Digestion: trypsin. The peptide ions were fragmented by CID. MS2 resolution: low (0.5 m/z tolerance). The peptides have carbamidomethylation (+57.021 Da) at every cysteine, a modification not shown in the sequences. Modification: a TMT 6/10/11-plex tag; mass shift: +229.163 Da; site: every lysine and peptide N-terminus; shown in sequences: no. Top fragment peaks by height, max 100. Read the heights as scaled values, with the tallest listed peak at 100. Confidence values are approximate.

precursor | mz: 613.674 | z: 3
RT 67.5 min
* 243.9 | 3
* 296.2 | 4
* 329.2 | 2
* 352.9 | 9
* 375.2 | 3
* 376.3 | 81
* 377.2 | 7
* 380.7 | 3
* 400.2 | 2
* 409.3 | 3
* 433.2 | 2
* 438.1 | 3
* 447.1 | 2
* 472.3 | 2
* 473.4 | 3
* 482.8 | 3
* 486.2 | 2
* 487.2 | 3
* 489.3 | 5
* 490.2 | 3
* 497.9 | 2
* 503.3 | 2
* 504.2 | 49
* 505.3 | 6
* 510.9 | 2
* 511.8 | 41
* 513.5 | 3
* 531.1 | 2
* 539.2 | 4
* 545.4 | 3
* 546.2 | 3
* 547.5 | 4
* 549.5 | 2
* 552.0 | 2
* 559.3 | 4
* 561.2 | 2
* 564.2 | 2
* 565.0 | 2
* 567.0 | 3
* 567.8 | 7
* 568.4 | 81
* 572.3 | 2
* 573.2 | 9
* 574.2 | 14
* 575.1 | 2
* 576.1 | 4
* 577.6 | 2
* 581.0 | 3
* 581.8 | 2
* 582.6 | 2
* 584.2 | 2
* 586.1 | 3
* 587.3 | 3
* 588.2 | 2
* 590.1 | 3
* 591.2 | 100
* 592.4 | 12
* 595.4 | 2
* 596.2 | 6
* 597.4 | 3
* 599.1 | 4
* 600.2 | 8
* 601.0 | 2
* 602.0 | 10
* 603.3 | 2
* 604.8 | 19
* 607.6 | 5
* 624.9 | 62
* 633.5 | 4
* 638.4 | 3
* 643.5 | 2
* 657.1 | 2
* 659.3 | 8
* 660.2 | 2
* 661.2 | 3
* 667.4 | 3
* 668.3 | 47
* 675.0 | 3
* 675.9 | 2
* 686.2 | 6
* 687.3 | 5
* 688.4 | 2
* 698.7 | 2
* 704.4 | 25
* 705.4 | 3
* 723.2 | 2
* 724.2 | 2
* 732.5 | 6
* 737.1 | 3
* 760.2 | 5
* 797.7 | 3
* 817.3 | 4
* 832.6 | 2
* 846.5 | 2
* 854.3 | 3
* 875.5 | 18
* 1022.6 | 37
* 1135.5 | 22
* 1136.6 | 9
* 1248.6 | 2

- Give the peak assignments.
  y4++ = 352.9; y1 = 376.3; y1 isotope = 377.2; b2 = 447.1; y6++ = 482.8; y2 = 504.2; y2 isotope = 505.3; b7++ = 511.8; b3 = 546.2; b8++ = 568.4; y3-H2O = 573.2; y3-NH3 = 574.2; y3-NH3 isotope = 575.1; y3 = 591.2; y3 isotope = 592.4; b9++ = 624.9; b4 = 661.2; b10++ = 668.3; y4 = 704.4; y4 isotope = 705.4; b6 = 875.5; b7 = 1022.6; b8 = 1135.5; b8 isotope = 1136.6; b9 = 1248.6

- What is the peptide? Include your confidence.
  - CGVDVDFLISQK	99%

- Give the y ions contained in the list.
  y1, y2, y3, y4 and y6.

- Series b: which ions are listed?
  b2, b3, b4, b6, b7, b8, b9 and b10.

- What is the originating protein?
  Solute carrier family 26 member 6 (SLC26A6, Q9BXS9), residues 565 to 576.